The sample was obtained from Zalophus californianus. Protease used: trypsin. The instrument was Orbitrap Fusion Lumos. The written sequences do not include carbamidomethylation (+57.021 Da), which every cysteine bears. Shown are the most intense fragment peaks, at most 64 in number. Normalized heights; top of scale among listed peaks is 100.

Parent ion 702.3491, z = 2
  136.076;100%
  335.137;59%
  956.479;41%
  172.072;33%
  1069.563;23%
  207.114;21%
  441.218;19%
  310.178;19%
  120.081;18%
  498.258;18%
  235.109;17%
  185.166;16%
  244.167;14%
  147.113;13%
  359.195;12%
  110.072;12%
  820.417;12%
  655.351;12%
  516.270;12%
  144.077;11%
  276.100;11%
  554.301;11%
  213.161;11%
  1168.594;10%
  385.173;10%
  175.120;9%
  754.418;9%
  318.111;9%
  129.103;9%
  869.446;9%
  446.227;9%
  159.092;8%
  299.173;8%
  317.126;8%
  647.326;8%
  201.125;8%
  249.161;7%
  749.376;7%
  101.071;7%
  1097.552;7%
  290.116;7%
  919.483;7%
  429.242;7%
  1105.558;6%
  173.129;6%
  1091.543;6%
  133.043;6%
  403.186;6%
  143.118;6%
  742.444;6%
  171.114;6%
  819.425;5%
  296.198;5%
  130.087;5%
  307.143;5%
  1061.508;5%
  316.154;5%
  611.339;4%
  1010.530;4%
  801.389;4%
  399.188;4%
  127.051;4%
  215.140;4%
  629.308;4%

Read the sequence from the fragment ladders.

In neutral form, the 2+ precursor at m/z 702.3491 has a mass of 1402.684 Da.

In the y series, reading runs from the C-terminus and begins at water plus a proton (19.018):
y1 147.113: +128.095 = K
y2 310.178: +163.065 = Y
y3 441.218: +131.040 = M
y4 554.301: +113.083 = L/I
y5 655.351: +101.050 = T
y6 754.418: +99.067 = V
y7 869.446: +115.028 = D
y8 956.479: +87.033 = S
y9 1069.563: +113.084 = L/I
From the end of the y ladder to the whole peptide (MH+): 334.13 = residues left unassigned

b ions, from the N-terminus, starting at a proton (1.007):
b2 172.072: +171.065 = a gap, perhaps G + N
b3 335.137: +163.065 = Y

The steps fix <gap 171.065>YLSDVTLMYK, where a mass stands for residues that they leave open. Read L as L or I.

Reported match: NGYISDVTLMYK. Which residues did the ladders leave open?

Gap 171.065 -> NG (171.064)
Calculated mass 1402.680 Da; observed 1402.684 Da.

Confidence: secure
Interpreted peaks: 129.10: y1-H2O | 130.09: y1-NH3 | 136.08: immonium Y | 144.08: a2 | 147.11: y1 | 172.07: b2 | 173.13: int IS-CO | 201.13: int IS | 215.14: int TL | 307.14: a3 | 310.18: y2 | 317.13: b3-H2O | 318.11: b3-NH3 | 335.14: b3 | 403.19: int SDVT | 441.22: y3 | 554.30: y4 | 655.35: y5 | 754.42: y6 | 869.45: y7 | 956.48: y8 | 1069.56: y9